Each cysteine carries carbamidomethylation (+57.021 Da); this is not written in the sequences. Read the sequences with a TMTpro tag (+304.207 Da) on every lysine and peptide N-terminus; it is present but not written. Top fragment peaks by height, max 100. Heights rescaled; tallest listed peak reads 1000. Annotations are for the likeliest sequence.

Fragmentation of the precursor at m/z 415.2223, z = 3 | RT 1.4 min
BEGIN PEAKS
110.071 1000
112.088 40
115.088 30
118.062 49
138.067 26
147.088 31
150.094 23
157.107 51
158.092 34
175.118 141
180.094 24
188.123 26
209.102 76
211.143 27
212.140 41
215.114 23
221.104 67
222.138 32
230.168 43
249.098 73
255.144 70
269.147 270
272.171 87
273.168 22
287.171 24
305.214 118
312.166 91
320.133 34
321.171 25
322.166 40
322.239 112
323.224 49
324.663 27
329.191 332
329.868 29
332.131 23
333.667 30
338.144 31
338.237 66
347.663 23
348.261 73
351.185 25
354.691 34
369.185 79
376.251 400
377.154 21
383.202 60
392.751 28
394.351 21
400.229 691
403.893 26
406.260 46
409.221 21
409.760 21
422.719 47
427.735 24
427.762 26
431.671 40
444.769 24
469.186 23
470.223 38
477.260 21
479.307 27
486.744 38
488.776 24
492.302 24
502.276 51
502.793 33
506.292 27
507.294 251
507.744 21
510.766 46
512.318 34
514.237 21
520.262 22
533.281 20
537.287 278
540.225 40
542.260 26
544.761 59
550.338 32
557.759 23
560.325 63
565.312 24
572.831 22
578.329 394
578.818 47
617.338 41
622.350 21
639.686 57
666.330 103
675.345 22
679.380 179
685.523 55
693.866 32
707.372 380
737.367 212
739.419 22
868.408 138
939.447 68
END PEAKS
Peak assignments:
ion	m/z
y1	175.118
y2	272.171
y3	329.191
y4	400.229
y5	537.287
y5(2+)	269.147
y6	666.330
y6(2+)	333.667
y7	737.367
y7(2+)	369.185
y8	868.408
b1	376.251
b2	507.294
b3	578.329
b4	707.372
b5(2+)	422.719
b7(2+)	486.744
y1-H2O	157.107
y1-NH3	158.092
y2-NH3	255.144
y3-NH3	312.166
y4-NH3	383.202
y5-NH3	520.262
y6-H2O(2+)	324.663
b3-H2O	560.325
a1	348.261
a3	550.338
a4	679.380
parent-H2O(3+)	409.221
internal-HA	209.102
internal-AEH-H2O	320.133
internal-AEH	338.144
internal-MAEH	469.186
imm. H	110.071
imm. R-NH3	112.088
tag ion	305.214
Candidate: AMAEHAGPR (near certain, 99%)
PTMs: only the fixed ones | Chemical formula: C46[13C]7H87N15[15N]2O15S | Bond coverage: 8 of 8 | Organism: Homo sapiens

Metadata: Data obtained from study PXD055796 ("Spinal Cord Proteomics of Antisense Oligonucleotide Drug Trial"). This sample is of Homo sapiens origin. Recorded for this sample: run type: fraction series; material: spinal cord tissue; extract: high-pH reversed-phase peptide fraction; fraction: 56. Proteins were cut into peptides with trypsin. Precursors were fragmented using HCD; instrument: Orbitrap Astral.